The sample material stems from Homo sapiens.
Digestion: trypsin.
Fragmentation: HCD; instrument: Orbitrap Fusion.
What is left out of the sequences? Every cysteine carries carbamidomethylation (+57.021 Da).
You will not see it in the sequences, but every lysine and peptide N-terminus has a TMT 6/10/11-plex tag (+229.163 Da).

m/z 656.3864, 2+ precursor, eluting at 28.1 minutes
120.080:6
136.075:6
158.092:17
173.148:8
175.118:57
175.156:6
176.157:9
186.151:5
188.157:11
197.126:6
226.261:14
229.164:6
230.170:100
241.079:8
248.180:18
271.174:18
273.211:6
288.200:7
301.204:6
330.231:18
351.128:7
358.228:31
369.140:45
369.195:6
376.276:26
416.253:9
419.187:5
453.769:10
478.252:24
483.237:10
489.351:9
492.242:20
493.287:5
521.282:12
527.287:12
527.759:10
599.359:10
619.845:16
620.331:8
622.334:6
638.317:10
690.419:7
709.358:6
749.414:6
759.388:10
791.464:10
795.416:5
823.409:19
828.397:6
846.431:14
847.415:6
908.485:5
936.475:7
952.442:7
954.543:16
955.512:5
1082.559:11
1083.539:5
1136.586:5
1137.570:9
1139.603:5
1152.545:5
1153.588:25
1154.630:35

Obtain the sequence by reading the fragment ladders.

With m/z 656.3864 and charge 2+, the precursor has a neutral mass of 1310.758 Da.

y ladder, starting at 19.018 for water plus a proton, read from the C-terminus:
y1 376.276: +357.258 = K(+229.16)
y2 489.351: +113.075 = L/I
y4 690.419: +201.068 = a gap that could be N + S
y5 791.464: +101.045 = T
y6 954.543: +163.079 = Y
Subtracting the last y ion from MH+: 357.22 = Q with the terminal +229.16

The b-ion series, read from the N-terminus, with a start of 1.007 (one proton):
b1 358.228: +357.221 = Q with the terminal +229.16
b2 521.282: +163.054 = Y
b3 622.334: +101.052 = T
b4 709.358: +87.024 = S
b5 823.409: +114.051 = N
b6 936.475: +113.066 = L/I
Gap between the last b ion and the whole peptide (MH+, less water): 357.28 = K(+229.16)

This spectrum was matched to QYTSNIK, which has a computed mass of 1310.760 Da. Note that the steps do not separate L from I.

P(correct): 0.98
Peak labels: Imm-Y (136.075); intact tag (230.170); a1 (330.231); b1 (358.228); y1 (376.276); y2 (489.351); a2 (493.287); b2 (521.282); b3 (622.334); y4 (690.419); b4 (709.358); y5 (791.464); a5 (795.416); b5 (823.409); b6 (936.475); y6 (954.543)